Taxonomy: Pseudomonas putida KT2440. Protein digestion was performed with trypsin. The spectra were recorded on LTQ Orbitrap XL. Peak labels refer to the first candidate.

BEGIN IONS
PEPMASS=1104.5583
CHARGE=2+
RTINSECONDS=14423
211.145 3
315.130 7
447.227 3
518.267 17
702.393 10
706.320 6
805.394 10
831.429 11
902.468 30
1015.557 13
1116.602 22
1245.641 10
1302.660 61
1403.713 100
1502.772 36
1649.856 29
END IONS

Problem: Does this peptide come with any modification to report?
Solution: Modifications to report: none.

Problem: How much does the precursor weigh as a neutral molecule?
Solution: 2207.102 Da, found by subtracting 1.00728 from the m/z and multiplying the difference by 2.

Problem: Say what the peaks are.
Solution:
447.227 → y4
518.267 → y5 +A
702.393 → y7 +AL
831.429 → y8 +E
902.468 → y9 +A
1015.557 → y10 +I
1116.602 → y11 +T
1245.641 → y12 +E
1302.660 → y13 +G
1403.713 → y14 +T
1502.772 → y15 +V
1649.856 → y16 +F
706.320 → b6
805.394 → b7 +V
315.130 → int GEQ

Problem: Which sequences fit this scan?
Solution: LMGEQFVTGETIAEALANASR (prob. 90%)

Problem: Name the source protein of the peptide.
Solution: Bifunctional protein PutA (putA, Q88D80), residues 252 to 272.

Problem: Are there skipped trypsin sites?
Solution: It has none.

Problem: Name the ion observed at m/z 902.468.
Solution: It is y9 at m/z 902.468: the last 9 residues (AEALANASR), charge 1+.

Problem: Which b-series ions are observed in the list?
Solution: b6 and b7.